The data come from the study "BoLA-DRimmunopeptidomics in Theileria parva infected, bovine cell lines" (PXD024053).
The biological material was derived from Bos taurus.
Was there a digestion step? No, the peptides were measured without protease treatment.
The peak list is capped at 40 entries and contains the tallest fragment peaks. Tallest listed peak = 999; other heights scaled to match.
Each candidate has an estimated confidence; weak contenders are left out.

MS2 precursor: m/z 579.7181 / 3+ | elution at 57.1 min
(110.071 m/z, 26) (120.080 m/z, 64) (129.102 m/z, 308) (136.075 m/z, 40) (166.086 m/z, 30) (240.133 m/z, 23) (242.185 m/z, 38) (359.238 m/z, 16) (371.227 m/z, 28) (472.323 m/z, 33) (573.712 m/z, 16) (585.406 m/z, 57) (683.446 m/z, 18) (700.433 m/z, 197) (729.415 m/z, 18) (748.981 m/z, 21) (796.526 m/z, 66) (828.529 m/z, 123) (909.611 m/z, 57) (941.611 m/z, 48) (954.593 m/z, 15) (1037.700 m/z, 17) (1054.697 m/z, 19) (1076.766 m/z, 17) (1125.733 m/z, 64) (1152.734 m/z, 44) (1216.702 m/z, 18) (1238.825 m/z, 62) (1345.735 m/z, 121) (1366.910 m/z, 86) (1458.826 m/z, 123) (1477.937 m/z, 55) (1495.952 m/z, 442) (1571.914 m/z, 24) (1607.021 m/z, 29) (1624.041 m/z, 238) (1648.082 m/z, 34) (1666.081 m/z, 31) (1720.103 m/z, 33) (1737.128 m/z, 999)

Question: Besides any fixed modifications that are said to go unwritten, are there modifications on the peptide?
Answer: No modification to report.

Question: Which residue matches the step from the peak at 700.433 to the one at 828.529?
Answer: Observed 128.096, residue mass 128.095, matched to lysine (K).

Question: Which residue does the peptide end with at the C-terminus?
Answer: The residue is alanine (A).

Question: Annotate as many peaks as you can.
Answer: b2 = 242.185, y3 = 359.238, b3 = 371.227, y4 = 472.323, p-18^3+ = 573.712, y5 = 585.406, b6 = 683.446, y6 = 700.433, b7 = 796.526, y7 = 828.529, b8 = 909.611, y8 = 941.611, b9 = 1037.700, y9 = 1054.697, y10 = 1125.733, b10 = 1152.734, y11 = 1238.825, y12 = 1366.910, y13-18 = 1477.937, y13 = 1495.952, y14-17 = 1607.021, y14 = 1624.041, b14 = 1648.082, p = 1737.128

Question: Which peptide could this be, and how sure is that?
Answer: LKEKIALLKDLLLRA (high)

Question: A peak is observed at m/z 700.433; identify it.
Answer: m/z 700.433, ion y6, the last 6 residues (DLLLRA), charge 1+.

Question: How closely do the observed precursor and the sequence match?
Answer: +2.1 ppm, based on a calculated m/z of 579.7169.

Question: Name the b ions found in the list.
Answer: b2, b3, b6, b7, b8, b9, b10 and b14.